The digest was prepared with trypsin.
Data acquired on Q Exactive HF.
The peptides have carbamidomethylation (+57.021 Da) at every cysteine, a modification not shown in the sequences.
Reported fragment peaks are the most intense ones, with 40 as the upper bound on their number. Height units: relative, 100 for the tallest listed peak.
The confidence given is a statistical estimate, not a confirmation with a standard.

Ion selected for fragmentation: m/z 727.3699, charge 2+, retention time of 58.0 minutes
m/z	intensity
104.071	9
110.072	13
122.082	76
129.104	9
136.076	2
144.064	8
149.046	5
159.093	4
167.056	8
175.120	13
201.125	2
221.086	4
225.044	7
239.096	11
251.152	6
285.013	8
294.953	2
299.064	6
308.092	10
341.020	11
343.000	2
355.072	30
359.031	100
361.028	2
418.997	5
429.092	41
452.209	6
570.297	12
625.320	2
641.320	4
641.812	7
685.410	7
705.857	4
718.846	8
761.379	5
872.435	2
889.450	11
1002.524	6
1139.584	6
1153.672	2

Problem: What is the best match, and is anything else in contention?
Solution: WQHLQEVTQER (prob. 99%)

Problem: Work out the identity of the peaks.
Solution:
110.072  imm. H
159.093  imm. W
175.120  y1
452.209  b3
570.297  y9++
625.320  y10-H2O++
718.846  precursor-NH3++
761.379  y6
889.450  y7
1002.524  y8
1139.584  y9